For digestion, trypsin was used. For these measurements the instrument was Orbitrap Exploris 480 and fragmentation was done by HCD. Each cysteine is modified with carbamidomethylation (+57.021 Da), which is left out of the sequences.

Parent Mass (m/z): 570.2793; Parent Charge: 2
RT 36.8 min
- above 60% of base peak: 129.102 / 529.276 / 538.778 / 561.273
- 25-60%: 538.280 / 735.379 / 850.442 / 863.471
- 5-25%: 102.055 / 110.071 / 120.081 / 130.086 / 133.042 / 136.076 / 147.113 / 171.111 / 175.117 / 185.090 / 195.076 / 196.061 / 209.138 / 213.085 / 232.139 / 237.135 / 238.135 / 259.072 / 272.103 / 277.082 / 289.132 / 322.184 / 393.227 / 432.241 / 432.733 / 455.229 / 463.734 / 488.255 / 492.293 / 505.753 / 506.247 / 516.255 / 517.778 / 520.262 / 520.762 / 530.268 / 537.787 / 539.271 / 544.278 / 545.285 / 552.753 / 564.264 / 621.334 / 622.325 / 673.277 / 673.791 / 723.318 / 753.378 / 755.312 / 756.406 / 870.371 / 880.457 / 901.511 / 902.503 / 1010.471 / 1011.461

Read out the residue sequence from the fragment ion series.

For the precursor at m/z 570.2793 in charge state 2+, the neutral mass is 1138.544 Da.

The y ladder begins at 19.018 (water plus a proton) and is read from the C-terminus:
y1 175.117: +156.099 = R
y2 322.184: +147.067 = F
y3 393.227: +71.043 = A
y4 492.293: +99.066 = V
y5 621.334: +129.041 = E
y6 735.379: +114.045 = N
y7 863.471: +128.092 = K
Delta mass, final y ion to intact peptide (MH+): 276.08 = a gap consistent with E + M(+15.99)

These singly charged ions give only part of the sequence: <gap 276.08>KNEVAFR.

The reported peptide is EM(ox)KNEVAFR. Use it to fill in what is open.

276.08 = EM(ox) (calculated 276.078)
Total: 1138.544 Da calculated, 1138.544 Da from the precursor.

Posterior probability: 99%
Peak labels: precursor-H2O^2 at 561.273; y6 at 735.379; y7 at 863.471; precursor-CH4SO^2 at 538.280; y5 at 621.334; y1 at 175.117; y4 at 492.293; y7^2 at 432.241; y8^2 at 505.753; y3 at 393.227; a1 at 102.055; F immonium at 120.081; b2-CH4SO at 213.085; y2 at 322.184; y4-NH3^2 at 238.135; b2 at 277.082; b2-H2O at 259.072